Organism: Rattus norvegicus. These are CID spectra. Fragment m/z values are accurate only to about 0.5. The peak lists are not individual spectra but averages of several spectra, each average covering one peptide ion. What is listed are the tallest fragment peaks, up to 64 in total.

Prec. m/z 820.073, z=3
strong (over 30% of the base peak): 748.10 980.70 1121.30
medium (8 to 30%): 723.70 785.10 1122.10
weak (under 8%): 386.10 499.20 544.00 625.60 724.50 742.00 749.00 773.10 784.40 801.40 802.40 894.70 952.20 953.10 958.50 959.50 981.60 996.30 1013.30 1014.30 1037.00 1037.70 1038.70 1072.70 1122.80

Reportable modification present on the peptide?
Affirmative: carbamidomethylation on C2.

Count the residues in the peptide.
22 residues in total.

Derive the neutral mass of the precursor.
Taking the proton mass 1.00728 off the m/z and then multiplying by 3 gives 2457.197 Da.

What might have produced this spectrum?
GC(cam)PALGDENVPVYKPQTLDTQR
Estimated confidence: very high
Not ruled out: none

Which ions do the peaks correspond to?
748.10 y(20)(3+) | 1121.30 y(20)(2+) | 980.70 y(17)(2+) | 723.70 y(12)(2+) | 1037.00 y(18)(2+) | 952.20 y(16)(2+) | 499.20 b(5) | 894.70 y(15)(2+) | 544.00 y(9)(2+) | 1013.30 b(10) | 958.50 y(8) | 1014.30 b(10)+i | 959.50 y(8)+i

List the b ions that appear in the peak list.
b5 and b10.

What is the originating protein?
Choline dehydrogenase, mitochondrial (Chdh, Q6UPE0), residues 578 to 599.

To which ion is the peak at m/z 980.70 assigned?
The identity of the m/z 980.70 peak is y(17)(2+): the last 17 residues (GDENVPVYKPQTLDTQR), charge 2+.

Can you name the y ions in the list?
y8, y9, y12, y15, y16, y17, y18 and y20.